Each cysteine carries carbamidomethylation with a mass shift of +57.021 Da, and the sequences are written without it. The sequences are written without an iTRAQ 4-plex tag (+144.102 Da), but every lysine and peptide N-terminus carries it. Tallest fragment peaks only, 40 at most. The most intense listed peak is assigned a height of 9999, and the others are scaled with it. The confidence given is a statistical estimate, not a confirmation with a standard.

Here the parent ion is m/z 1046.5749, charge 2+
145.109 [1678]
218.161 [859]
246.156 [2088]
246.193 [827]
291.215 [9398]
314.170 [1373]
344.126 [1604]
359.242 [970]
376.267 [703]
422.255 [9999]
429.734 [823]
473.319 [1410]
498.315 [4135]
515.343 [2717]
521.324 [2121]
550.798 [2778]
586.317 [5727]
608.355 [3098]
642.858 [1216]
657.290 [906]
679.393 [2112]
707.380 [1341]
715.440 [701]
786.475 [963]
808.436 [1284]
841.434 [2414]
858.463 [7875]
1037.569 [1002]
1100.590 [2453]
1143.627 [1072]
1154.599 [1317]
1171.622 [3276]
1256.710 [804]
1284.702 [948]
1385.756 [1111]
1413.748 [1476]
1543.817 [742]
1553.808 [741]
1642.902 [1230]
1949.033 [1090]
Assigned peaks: 291.215: y1, 422.255: y2, 521.324: y3, 608.355: y4, 679.393: y5, 808.436: y6, 246.156: b1, 359.242: b2, 515.343: b3, 858.463: b6, 1100.590: b8, 550.798: b8++, 1171.622: b9, 586.317: b9++, 1284.702: b10, 642.858: b10++, 1413.748: b11, 707.380: b11++, 498.315: b3-NH3, 841.434: b6-NH3, 1154.599: b9-NH3, 1553.808: b13-H2O, 218.161: a1, 1143.627: a9, 1256.710: a10, 1385.756: a11, 1037.569: precursor-H2O++, 314.170: internal IEA, 344.126: internal PMD, 657.290: internal PMDIEA, 145.109: intact tag
Peptide matches:
1) TIRPMDIEAIEASVMK	confident
Modified residues: only the fixed ones
Molecular formula: C85[13C]6H158N22[15N]2O27S2
Explained intensity: 90%
Bonds covered: 12 of 15
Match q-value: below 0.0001
Protein match: Pyruvate dehydrogenase E1 component subunit beta, mitochondrial (Pdhb, Q9D051)
Position in protein: 270-285
Neutral mass: 2091.135 Da
Order taken from the database: P4-D6, I7-E8

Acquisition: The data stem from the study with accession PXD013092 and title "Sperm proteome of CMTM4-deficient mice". Species: Mus musculus. Conditions of this sample: material: sperm; itraq mix: Cmtm4 knockout and wild type. For digestion, trypsin was used. Recorded on Q Exactive.